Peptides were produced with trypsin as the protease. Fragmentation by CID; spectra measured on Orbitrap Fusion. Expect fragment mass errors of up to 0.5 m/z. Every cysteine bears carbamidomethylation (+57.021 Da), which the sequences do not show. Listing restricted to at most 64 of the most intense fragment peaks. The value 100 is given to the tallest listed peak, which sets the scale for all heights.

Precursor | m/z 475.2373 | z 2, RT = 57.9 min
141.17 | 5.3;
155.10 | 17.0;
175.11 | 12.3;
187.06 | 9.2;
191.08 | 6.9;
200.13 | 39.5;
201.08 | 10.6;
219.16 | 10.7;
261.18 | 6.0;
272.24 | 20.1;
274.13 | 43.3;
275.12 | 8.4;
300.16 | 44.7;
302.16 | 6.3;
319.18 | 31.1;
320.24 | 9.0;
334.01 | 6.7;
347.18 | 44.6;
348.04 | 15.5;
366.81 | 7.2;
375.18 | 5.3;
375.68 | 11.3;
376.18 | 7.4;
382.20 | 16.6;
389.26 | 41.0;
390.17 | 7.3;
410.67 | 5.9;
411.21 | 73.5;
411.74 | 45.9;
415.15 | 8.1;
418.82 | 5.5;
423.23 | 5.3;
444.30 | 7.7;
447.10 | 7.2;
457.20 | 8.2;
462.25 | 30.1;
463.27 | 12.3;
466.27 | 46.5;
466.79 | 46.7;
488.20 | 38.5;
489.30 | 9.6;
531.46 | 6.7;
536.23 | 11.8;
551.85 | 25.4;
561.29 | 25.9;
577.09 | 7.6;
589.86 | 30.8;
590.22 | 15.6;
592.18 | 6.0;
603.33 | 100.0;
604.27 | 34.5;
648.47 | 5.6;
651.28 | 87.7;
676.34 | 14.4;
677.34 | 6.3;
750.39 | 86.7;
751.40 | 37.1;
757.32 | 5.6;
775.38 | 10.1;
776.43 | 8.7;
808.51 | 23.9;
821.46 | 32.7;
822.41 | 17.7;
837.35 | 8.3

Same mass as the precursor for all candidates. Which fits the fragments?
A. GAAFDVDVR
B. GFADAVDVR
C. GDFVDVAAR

Option A. Matches (b and y ions) = 17 for A, 9 for B and 7 for C.

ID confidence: very high, 99%
Annotation:
175.11	y1
274.13	y2
389.26	y3
488.20	y4
603.33	y5
302.16	y5^2
750.39	y6
375.68	y6^2
821.46	y7
411.21	y7^2
200.13	b3
347.18	b4
462.25	b5
561.29	b6
676.34	b7
775.38	b8
366.81	y6-H2O^2
444.30	b5-H2O
757.32	b8-H2O
466.27	precursor-H2O^2
390.17	y3 iso1
463.27	b5 iso1
489.30	y4 iso1
604.27	y5 iso1
677.34	b7 iso1
751.40	y6 iso1
822.41	y7 iso1